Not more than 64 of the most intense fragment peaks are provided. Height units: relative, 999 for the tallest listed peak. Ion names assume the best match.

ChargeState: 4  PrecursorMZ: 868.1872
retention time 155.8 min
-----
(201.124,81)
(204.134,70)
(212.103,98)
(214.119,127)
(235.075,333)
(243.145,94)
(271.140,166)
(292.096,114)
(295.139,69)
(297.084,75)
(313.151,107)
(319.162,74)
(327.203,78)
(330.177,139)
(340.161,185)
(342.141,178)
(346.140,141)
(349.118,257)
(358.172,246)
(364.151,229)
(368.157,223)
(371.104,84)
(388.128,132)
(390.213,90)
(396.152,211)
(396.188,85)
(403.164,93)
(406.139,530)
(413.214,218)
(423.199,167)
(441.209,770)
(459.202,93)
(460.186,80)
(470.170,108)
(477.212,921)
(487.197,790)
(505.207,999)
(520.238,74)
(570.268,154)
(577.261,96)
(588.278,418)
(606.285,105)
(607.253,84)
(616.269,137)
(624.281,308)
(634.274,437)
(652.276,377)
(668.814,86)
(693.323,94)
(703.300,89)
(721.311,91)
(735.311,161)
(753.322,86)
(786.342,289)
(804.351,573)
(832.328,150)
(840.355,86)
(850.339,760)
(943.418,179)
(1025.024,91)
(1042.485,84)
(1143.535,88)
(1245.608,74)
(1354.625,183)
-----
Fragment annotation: 204.134 (y2) | 319.162 (y3) | 606.285 (y6) | 693.323 (y7) | 943.418 (y9) | 1042.485 (y10) | 1143.535 (y11) | 1354.625 (y13) | 588.278 (y6-H2O) | 295.139 (y6-NH3^2) | 668.814 (y13-H2O^2)
Best hit: QYIAANHKLDGYDVTLLTVPNTVSYSMGVDGK
Estimated probability: 90%
Modifications: none
Calculated monoisotopic mass: 3468.7235 Da
Precursor error: -1.1 ppm
Matched intensity: 11%
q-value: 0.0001
Protein match: Uncharacterized protein (CT0828, Q8KE62)
Observed mass: 3468.720 Da
Order taken from the database: Q1-V19, P20-N21, S24-Y25, M27-V29, G31-K32

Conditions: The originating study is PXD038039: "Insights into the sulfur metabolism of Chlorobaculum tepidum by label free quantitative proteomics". Sample origin: Chlorobaculum tepidum TLS. Sample details: material: whole cell lysate; time: 40 hours post incubation. Digestion protease: trypsin. Precursor fragmentation: HCD.